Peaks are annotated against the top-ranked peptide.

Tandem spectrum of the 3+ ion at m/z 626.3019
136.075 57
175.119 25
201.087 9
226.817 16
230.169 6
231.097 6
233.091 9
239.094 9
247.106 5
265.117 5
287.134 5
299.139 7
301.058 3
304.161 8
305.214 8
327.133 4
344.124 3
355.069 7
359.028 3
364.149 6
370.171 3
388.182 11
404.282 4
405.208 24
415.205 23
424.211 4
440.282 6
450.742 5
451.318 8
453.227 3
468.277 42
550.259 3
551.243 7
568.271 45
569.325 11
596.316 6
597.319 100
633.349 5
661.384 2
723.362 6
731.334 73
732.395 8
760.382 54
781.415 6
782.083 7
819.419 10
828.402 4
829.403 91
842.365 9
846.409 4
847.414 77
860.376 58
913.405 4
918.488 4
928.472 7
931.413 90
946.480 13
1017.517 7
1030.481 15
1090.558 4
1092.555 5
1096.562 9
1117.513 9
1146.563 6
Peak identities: y1 at 175.119 | y2 at 304.161 | y3 at 405.208 | y4 at 568.271 | y5 at 731.334 | y6 at 860.376 | y7 at 931.413 | y8 at 1030.481 | y9 at 1117.513 | b1 at 468.277 | b2 at 597.319 | b3 at 760.382 | b4 at 847.414 | b5 at 946.480 | b6 at 1017.517 | b7 at 1146.563 | y2-NH3 at 287.134 | y3-NH3 at 388.182 | y4-H2O at 550.259 | y4-NH3 at 551.243 | y6-H2O at 842.365 | y7-H2O at 913.405 | b4-H2O at 829.403 | b5-H2O at 928.472 | a1 at 440.282 | a2 at 569.325 | a4 at 819.419 | a5 at 918.488 | internal AE at 201.087 | internal TE at 231.097 | internal YT-H2O at 247.106 | internal YT at 265.117 | internal YY-CO at 299.139 | internal YY at 327.133 | internal AEY at 364.149 | imm(Y) at 136.075 | cleaved tag at 305.214
Best match: [TMTpro]-YEYSVAEYYTER
Confidence in the match: near certain, 99%
Other candidates: nothing close
PTMs: a TMTpro tag on the N-terminus | Formula: C80[13C]7H122N16[15N]2O28 | Theoretical neutral mass: 1875.8851 Da | Mass error: -0.7 ppm | Bond coverage: 11 of 11

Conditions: The protease here was trypsin. Recorded on Orbitrap Fusion Lumos.